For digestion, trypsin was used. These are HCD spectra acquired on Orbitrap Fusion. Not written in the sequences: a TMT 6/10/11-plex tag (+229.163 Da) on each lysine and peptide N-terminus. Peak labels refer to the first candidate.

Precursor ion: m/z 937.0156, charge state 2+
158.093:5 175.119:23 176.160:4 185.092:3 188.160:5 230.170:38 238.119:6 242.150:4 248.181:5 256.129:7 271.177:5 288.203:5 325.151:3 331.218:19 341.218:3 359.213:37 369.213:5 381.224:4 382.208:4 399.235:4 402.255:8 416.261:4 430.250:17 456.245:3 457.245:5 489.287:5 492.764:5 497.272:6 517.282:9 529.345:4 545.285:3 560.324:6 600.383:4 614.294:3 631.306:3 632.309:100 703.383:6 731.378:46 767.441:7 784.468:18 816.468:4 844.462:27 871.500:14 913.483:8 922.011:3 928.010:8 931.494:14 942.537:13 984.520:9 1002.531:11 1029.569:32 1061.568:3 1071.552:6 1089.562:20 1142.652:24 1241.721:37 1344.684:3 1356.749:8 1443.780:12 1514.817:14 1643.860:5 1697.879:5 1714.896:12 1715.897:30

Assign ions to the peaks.
mz,ion
158.093,y(1)-NH3
175.119,y(1)
185.092,internal-SP
230.170,intact tag
238.119,internal-ASP-H2O
242.150,internal-LQ
256.129,internal-ASP
271.177,y(2)-NH3
288.203,y(2)
331.218,a(1)
359.213,b(1)
369.213,internal-PSAL
399.235,y(3)-NH3
402.255,a(2)
416.261,y(3)
430.250,b(2)
489.287,a(3)
497.272,internal-PSALQ
517.282,b(3)
529.345,y(4)
600.383,y(5)
614.294,b(4)-H2O
632.309,b(4)
703.383,a(5)
731.378,b(5)
767.441,y(7)-NH3
784.468,y(7)
816.468,a(6)
844.462,b(6)
871.500,y(8)
913.483,b(7)-H2O
928.010,parent-H2O^2+
931.494,b(7)
942.537,y(9)
984.520,b(8)-H2O
1002.531,b(8)
1029.569,y(10)
1061.568,a(9)
1071.552,b(9)-H2O
1089.562,b(9)
1142.652,y(11)
1241.721,y(12)
1344.684,b(12)
1356.749,y(13)
1443.780,y(14)
1514.817,y(15)

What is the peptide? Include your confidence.
EASDVISASPSALQLR 0.99